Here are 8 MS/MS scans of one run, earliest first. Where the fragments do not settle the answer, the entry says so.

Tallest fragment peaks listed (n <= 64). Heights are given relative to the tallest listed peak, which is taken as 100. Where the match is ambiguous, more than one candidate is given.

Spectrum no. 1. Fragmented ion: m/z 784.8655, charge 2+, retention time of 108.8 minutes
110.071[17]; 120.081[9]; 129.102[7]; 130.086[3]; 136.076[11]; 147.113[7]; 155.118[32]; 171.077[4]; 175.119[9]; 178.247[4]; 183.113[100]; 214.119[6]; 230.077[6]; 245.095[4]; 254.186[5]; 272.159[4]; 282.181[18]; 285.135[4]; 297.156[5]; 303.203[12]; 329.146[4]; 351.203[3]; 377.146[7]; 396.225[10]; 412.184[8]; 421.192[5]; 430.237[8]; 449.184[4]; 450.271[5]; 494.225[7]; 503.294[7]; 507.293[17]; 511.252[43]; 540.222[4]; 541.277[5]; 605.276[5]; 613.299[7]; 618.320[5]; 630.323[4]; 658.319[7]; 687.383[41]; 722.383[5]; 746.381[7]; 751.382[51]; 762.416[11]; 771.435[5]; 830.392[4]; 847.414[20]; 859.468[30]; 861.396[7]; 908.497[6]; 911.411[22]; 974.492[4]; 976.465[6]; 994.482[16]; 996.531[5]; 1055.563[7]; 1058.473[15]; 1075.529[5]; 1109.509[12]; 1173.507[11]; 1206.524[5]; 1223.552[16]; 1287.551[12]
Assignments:
| m/z | ion |
|---|---|
| 120.081 | F immonium |
| 129.102 | y1-H2O |
| 130.086 | y1-NH3 |
| 147.113 | y1 |
| 155.118 | a2 |
| 183.113 | b2 |
| 214.119 | int(VN) |
| 230.077 | int(ND) |
| 245.095 | int(PM(ox)) |
| 254.186 | a3 |
| 282.181 | b3 |
| 303.203 | y3 |
| 329.146 | int(VND) |
| 377.146 | int(NDF) |
| 396.225 | b4 |
| 449.184 | int(PM(ox)GF) |
| 450.271 | y4 |
| 494.225 | b5-NH3 |
| 507.293 | y5 |
| 511.252 | b5 |
| 605.276 | int(PM(ox)GFGV) |
| 630.323 | a6 |
| 658.319 | b6 |
| 687.383 | y7-CH4SO |
| 751.382 | y7 |
| 847.414 | y8-CH4SO |
| 911.411 | y8 |
| 994.482 | y9-CH4SO |
| 1058.473 | y9 |
| 1109.509 | y10-CH4SO |
| 1173.507 | y10 |
| 1223.552 | y11-CH4SO |
| 1287.551 | y11 |
Top hit: (+26)-VGVNDFC(cam)PM(ox)GFGVK (0.65) / (+26)-VGVNDFC(cam)P(ox)MGFGVK (0.20)
Source protein: Biglycan (BGN, P21810)

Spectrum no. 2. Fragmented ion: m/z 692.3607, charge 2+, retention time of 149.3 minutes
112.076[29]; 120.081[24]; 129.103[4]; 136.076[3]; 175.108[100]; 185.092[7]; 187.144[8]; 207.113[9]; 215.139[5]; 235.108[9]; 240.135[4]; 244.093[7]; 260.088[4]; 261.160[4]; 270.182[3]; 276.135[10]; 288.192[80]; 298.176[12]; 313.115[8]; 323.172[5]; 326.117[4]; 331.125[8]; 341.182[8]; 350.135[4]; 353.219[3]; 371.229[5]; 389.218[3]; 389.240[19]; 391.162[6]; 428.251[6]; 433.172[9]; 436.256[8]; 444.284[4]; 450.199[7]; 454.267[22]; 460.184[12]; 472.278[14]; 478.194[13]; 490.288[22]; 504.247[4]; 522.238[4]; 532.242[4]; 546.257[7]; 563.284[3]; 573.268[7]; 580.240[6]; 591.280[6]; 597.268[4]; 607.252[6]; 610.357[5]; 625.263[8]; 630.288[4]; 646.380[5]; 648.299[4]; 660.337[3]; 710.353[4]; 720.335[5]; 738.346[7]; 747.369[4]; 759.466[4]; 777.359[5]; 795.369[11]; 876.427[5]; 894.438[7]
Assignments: -
Top hit: no peptide assigned

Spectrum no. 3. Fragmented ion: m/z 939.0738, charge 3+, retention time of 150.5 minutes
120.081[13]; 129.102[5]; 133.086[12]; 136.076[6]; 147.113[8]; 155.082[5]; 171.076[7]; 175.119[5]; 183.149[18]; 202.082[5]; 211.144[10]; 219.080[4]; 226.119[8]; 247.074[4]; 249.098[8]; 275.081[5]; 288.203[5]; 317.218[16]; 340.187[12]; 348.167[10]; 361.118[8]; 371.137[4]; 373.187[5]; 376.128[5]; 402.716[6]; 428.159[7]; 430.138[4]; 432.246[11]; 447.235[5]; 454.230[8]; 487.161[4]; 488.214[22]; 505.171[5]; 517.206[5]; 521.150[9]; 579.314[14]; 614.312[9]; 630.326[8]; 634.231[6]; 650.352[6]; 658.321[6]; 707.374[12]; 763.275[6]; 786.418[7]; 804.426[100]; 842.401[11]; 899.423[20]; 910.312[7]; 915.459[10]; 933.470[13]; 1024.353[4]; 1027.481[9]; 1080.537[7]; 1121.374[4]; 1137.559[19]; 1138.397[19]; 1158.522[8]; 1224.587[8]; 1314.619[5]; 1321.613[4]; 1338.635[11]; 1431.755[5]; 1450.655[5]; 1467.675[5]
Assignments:
| m/z | ion |
|---|---|
| 120.081 | F immonium |
| 129.102 | y1-H2O |
| 147.113 | y1 |
| 155.082 | int(PG) |
| 183.149 | int(PL-CO) |
| 202.082 | int(NS) |
| 211.144 | int(PL) |
| 219.080 | a2 |
| 226.119 | int(PGA) |
| 247.074 | b2 |
| 275.081 | int(NC(cam)) |
| 317.218 | y3 |
| 340.187 | int(PLE) |
| 361.118 | b3 |
| 373.187 | int(PGAF) |
| 376.128 | int(M(ox)GGN) |
| 402.716 | y8++ |
| 432.246 | y4 |
| 454.230 | int(NPLE) |
| 488.214 | int(PGAFD) |
| 517.206 | int(NC(cam)IE) |
| 521.150 | b4 |
| 579.314 | y5 |
| 634.231 | b5 |
| 650.352 | y6 |
| 707.374 | y7 |
| 763.275 | b6 |
| 786.418 | y8-H2O |
| 804.426 | y8 |
| 910.312 | b7 |
| 915.459 | y9-H2O |
| 933.470 | y9 |
| 1024.353 | b9 |
| 1080.537 | y10 |
| 1121.374 | b10-NH3 |
| 1137.559 | y11 |
| 1138.397 | b10 |
| 1224.587 | y12 |
| 1321.613 | y13-NH3 |
| 1338.635 | y13 |
| 1450.655 | y14-NH3 |
| 1467.675 | y14 |
Top hit: N(deam)MNC(cam)IEM(ox)GGNPLENSGFEPGAFDGLK (0.90) / NMN(deam)C(cam)IEM(ox)GGNPLENSGFEPGAFDGLK (0.05)
Modifications: deamidation on N1, carbamidomethylation on C4 and oxidation on M7
Source protein: Biglycan (BGN, P21810)
Residues the ladder does not order: N1-M2, P11-L12, G24-L25

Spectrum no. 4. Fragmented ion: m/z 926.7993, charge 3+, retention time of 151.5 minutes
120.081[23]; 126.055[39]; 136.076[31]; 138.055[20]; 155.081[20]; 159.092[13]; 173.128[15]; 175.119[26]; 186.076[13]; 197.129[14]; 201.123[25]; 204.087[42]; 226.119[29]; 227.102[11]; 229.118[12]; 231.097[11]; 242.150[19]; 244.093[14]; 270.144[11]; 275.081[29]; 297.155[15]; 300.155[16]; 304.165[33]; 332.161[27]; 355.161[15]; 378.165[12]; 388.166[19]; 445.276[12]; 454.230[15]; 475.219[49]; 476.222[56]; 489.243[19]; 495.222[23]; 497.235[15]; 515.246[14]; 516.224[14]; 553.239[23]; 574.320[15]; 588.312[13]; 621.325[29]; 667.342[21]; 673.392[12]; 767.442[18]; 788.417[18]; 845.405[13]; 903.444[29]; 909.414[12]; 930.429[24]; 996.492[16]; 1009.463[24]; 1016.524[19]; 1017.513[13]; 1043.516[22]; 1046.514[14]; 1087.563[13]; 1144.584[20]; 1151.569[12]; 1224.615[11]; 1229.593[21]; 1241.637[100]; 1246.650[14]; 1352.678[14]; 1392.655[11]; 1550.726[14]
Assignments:
| m/z | ion |
|---|---|
| 136.076 | Y immonium |
| 159.092 | W immonium |
| 201.123 | y2-NH3 |
| 226.119 | int(PGA) |
| 242.150 | int(GAL) |
| 300.155 | int(ALD) |
| 304.165 | a2 |
| 332.161 | b2 |
| 445.276 | y4 |
| 454.230 | int(PGALD) |
| 495.222 | b3 |
| 574.320 | y5 |
| 621.325 | y12++ |
| 673.392 | y6 |
| 788.417 | y7 |
| 903.444 | y8 |
| 1009.463 | b8 |
| 1016.524 | y9 |
| 1087.563 | y10 |
| 1144.584 | y11 |
| 1224.615 | y12-NH3 |
| 1241.637 | y12 |
| 1352.678 | y13-NH3 |
Top hit: W(diox)LYLSENALSSLQPGALDDVENLAK (0.90)
Modifications: dioxidation on W1
Source protein: Chondroadherin (CHAD, O15335)
Residues the ladder does not order: W1-L2, L4-A8, L9-Q13, N22-K25

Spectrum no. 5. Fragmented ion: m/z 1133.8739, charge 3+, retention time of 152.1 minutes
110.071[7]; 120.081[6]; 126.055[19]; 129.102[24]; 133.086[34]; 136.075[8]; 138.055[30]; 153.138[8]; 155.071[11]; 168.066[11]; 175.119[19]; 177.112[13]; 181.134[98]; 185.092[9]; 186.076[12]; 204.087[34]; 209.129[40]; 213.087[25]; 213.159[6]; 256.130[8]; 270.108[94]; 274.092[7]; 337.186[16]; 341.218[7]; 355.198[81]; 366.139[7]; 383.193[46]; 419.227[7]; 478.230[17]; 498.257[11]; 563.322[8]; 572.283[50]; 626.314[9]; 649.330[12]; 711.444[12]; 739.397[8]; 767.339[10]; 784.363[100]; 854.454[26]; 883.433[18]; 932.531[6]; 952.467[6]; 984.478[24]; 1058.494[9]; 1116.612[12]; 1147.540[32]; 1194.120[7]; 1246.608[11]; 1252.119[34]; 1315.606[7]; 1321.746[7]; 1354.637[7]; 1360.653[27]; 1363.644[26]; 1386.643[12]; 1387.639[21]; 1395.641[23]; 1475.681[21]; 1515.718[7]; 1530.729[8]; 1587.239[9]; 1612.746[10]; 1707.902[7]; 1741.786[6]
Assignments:
| m/z | ion |
|---|---|
| 110.071 | H immonium |
| 120.081 | F immonium |
| 136.075 | Y immonium |
| 175.119 | y1 |
| 256.130 | int(PSA) |
| 270.108 | int(PDG) |
| 355.198 | int(GLPS) |
| 383.193 | int(PDGL) |
| 478.230 | int(NVYT) |
| 498.257 | int(PSALE) |
| 572.283 | y4 |
| 626.314 | int(PSALEQ) |
| 767.339 | y6-NH3 |
| 784.363 | y6 |
| 883.433 | y7 |
| 984.478 | y8 |
| 1147.540 | y9 |
| 1246.608 | y10 |
| 1360.653 | y11 |
| 1363.644 | y23-CH4SO++ |
| 1386.643 | y23-H2O++ |
| 1395.641 | y23++ |
| 1475.681 | y12 |
| 1530.729 | b27-H2O++ |
| 1612.746 | y13 |
| 1741.786 | y14 |
Top hit: KVPDGLPSALEQLYM(ox)EHN(deam)NVYTVPDSYFR (0.55) / KVP(ox)DGLPSALEQLYMEHN(deam)NVYTVPDSYFR (0.20) / KVPDGLP(ox)SALEQLYMEHN(deam)NVYTVPDSYFR (0.10)
Source protein: Fibromodulin (FMOD, Q06828)

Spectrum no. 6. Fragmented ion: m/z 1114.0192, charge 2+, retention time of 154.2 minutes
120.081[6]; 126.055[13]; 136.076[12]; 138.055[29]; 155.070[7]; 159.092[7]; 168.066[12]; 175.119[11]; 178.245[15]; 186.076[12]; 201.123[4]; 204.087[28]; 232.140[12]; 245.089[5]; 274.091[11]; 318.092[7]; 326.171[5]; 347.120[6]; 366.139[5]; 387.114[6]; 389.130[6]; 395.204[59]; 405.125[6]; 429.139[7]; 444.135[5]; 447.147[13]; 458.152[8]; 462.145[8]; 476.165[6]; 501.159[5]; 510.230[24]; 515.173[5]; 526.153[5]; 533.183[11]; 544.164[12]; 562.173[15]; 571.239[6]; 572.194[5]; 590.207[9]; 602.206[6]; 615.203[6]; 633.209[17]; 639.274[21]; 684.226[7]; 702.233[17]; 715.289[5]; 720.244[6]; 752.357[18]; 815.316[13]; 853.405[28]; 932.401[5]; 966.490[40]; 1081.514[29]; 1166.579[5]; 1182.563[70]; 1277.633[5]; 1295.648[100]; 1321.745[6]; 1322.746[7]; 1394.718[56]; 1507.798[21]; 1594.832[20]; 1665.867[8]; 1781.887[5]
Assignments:
| m/z | ion |
|---|---|
| 136.076 | Y immonium |
| 175.119 | y1 |
| 201.123 | int(SL) |
| 232.140 | y2 |
| 245.089 | b3 |
| 318.092 | int(DSD) |
| 347.120 | int(GSDS) |
| 389.130 | int(DSDA) |
| 395.204 | y3 |
| 405.125 | int(SDSD) |
| 429.139 | b5-H2O |
| 447.147 | b5 |
| 510.230 | y4 |
| 544.164 | b6-H2O |
| 562.173 | b6 |
| 615.203 | b7-H2O |
| 633.209 | b7 |
| 639.274 | y5 |
| 702.233 | b8-H2O |
| 720.244 | b8 |
| 752.357 | y6 |
| 815.316 | b9-H2O |
| 853.405 | y7 |
| 932.401 | b10 |
| 966.490 | y8 |
| 1081.514 | y9 |
| 1182.563 | y10 |
| 1277.633 | y11-H2O |
| 1295.648 | y11 |
| 1394.718 | y12 |
| 1507.798 | y13 |
| 1594.832 | y14 |
| 1665.867 | y15 |
Top hit: (carb)-GGSDSDASLVITDLTLEDYGR (0.75)

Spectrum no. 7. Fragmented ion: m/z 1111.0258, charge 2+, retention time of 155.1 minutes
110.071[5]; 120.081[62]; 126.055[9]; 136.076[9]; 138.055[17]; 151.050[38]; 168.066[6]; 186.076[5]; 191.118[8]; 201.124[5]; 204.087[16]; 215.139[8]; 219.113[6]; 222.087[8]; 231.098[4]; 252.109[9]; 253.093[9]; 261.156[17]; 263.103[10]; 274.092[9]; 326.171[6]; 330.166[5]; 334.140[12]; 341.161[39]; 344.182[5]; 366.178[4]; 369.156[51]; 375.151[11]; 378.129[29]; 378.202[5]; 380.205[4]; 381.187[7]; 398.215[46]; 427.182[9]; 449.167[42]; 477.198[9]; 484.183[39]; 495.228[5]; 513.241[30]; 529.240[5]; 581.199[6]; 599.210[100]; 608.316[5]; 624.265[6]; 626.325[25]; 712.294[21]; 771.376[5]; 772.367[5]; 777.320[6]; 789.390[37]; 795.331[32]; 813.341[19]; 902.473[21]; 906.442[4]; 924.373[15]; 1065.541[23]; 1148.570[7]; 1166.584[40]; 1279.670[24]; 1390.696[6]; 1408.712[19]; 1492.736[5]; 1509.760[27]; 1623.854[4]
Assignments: -
Top hit: unidentified

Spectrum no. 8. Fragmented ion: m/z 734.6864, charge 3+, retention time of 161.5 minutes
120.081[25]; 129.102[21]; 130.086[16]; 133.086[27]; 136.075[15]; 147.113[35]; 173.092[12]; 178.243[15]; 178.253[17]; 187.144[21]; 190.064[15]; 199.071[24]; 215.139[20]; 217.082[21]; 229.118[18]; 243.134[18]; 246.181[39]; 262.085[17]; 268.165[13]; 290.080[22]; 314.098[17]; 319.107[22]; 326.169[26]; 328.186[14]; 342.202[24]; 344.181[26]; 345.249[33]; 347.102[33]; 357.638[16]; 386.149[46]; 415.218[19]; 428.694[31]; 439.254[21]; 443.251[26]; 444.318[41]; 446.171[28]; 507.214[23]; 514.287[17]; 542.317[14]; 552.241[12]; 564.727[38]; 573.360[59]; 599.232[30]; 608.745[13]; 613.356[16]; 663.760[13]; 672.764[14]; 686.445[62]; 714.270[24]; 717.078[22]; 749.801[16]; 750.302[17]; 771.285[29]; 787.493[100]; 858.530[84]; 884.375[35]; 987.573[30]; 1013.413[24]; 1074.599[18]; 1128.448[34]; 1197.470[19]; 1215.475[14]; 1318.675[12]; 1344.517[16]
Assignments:
| m/z | ion |
|---|---|
| 129.102 | y1-H2O |
| 130.086 | y1-NH3 |
| 147.113 | y1 |
| 173.092 | int(AT) |
| 187.144 | int(TL-CO) |
| 190.064 | a1 |
| 199.071 | int(SE-H2O) |
| 215.139 | int(TL) |
| 217.082 | int(SE) |
| 229.118 | int(EV) |
| 243.134 | int(IE) |
| 246.181 | y2 |
| 319.107 | a2 |
| 326.169 | int(TLE-H2O) |
| 328.186 | int(EVV) |
| 342.202 | int(LEV) |
| 344.181 | int(TLE) |
| 345.249 | y3 |
| 347.102 | b2 |
| 357.638 | b5++ |
| 386.149 | b6++ |
| 415.218 | int(EATL) |
| 443.251 | int(TLEV) |
| 444.318 | y4 |
| 446.171 | b3 |
| 507.214 | b8++ |
| 564.727 | b9++ |
| 573.360 | y5 |
| 599.232 | b10-H2O++ |
| 663.760 | b11-H2O++ |
| 672.764 | b11++ |
| 686.445 | y6 |
| 714.270 | b5 |
| 749.801 | b13-H2O++ |
| 750.302 | b13-H2O++ M+1 |
| 771.285 | b6 |
| 787.493 | y7 |
| 858.530 | y8 |
| 884.375 | b7 |
| 987.573 | y9 |
| 1013.413 | b8 |
| 1074.599 | y10 |
| 1128.448 | b9 |
| 1197.470 | b10-H2O |
| 1215.475 | b10 |
| 1318.675 | y12 |
| 1344.517 | b11 |
Top hit: (cam)-C(cam)EVMHGIEDSEATLEVVVK (0.50) / C(cam)E(cam)VMHGIEDSEATLEVVVK (0.20) / C(cam)EVMH(cam)GIEDSEATLEVVVK (0.05)

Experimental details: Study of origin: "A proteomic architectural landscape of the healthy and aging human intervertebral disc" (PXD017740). The sample was prepared from Homo sapiens. Pulverised disc tissue extracted with 4M GuHCl, ethanol precipitated, reduced/alkylated, trypsin/LysC digested, high-pH reversed-phase fractionated into 4 fractions; nanoLC C18 50 cm, Orbitrap Fusion Lumos, positive DDA, HCD, label-free MaxQuant LFQ. Sample details: material: intervertebral disc; extract: 4M guanidine hydrochloride extract, tryptic peptides; fraction: high pH reversed-phase fraction 2. Proteolysis: trypsin. The fragmentation method was HCD, and the measurements were made on Orbitrap Fusion Lumos.